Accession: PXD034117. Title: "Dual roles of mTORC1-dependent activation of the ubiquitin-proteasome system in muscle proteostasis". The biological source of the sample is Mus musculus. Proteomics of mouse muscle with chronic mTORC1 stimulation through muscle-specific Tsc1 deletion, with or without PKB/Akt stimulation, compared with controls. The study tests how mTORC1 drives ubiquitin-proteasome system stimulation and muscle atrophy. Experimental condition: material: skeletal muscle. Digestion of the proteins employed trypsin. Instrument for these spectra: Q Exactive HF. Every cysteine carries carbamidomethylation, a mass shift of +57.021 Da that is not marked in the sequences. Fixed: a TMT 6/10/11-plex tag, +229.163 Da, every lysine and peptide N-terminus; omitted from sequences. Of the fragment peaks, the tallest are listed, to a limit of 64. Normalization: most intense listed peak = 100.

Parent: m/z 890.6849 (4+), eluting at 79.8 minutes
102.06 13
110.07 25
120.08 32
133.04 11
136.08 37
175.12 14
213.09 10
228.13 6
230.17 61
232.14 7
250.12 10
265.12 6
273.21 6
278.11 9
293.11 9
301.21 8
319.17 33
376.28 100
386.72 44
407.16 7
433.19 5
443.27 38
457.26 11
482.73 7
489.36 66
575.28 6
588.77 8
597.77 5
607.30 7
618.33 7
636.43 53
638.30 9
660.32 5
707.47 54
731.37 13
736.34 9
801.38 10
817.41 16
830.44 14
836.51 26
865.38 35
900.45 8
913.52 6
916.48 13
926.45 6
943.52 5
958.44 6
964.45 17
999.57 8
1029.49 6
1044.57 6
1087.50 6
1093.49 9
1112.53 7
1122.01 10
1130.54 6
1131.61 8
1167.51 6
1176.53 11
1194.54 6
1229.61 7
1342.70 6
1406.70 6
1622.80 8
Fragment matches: 376.28 = y1 | 489.36 = y2 | 636.43 = y3 | 707.47 = y4 | 836.51 = y5 | 999.57 = y6 | 607.30 = b3 | 736.34 = b4 | 865.38 = b5 | 964.45 = b6 | 1093.49 = b7 | 1194.54 = b8 | 1406.70 = b10 | 958.44 = b15++ | 1087.50 = b18++ | 1167.51 = b19++ | 801.38 = b5-CH4SO | 900.45 = b6-CH4SO | 1130.54 = b8-CH4SO | 1176.53 = b8-H2O | 1229.61 = b9-CH4SO | 1342.70 = b10-CH4SO | 228.13 = internal-IN | 250.12 = internal-NY-CO | 265.12 = internal-YE-CO | 278.11 = internal-NY | 293.11 = internal-YE | 407.16 = internal-NYE | 102.06 = imm. E | 110.07 = imm. H | 120.08 = imm. F | 133.04 = imm. C(cam) | 136.08 = imm. Y | 230.17 = cleaved tag
Match: M[Oxidation]TEEEVETVLAGHEDSNGCINYEAFLK
ID confidence: 0.99
Mods: oxidation on M1
Molecular formula: C147[13C]8H241N35[15N]2O54S2
Theoretical neutral mass: 3558.6900 Da
Intensity explained: 67%
Bonds covered: 16 of 26
Taxon: Mus musculus